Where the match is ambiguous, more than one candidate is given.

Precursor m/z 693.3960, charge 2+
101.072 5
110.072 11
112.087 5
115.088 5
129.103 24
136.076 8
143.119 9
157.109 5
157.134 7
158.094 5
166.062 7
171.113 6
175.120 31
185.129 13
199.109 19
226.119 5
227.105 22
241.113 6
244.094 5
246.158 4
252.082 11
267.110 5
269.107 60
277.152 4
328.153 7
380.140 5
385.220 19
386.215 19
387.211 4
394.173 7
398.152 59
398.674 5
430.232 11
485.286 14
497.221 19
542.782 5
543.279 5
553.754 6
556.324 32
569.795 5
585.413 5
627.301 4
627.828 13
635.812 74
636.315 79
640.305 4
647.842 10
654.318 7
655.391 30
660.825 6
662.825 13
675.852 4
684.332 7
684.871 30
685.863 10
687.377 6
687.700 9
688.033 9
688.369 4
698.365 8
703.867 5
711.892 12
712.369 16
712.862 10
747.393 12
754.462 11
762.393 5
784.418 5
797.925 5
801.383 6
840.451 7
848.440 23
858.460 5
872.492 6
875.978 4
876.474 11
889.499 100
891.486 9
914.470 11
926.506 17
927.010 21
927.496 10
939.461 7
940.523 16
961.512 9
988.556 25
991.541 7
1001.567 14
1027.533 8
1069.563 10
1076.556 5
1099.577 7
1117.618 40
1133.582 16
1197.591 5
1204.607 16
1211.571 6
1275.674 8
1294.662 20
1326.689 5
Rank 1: RLDETGEIIIAR 90%
PTMs: none
Elemental formula: C59H104N18O20
Precursor error: +7.2 ppm
Matched intensity: 13%
Bonds covered: 6 of 11
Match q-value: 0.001
Fragment matches:
- R-NH3 immonium, 112.087
- y1-H2O, 157.109
- y1-NH3, 158.094
- y1, 175.120
- y2, 246.158
- b6-NH3(2+), 328.153
- b3, 385.220
- y5, 585.413
- b6-H2O, 654.318
- p-NH3(2+), 684.871
- y7-NH3, 754.462
- b7, 801.383
- b8, 914.470
- y9, 1001.567
- b9, 1027.533
- y10-NH3, 1099.577

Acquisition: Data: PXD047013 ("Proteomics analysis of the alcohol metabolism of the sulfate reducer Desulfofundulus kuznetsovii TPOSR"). Sampled organism(s): Desulfofundulus sp. TPOSR. Experimental condition: strain: TPOSR (DSM 110707); genome: GCF_011393055.1; material: cells; treatment: lactate (20 mM) as electron donor; time: mid-exponential phase. Proteins were cut into peptides with trypsin. Run on Orbitrap Exploris 480, fragmented with HCD.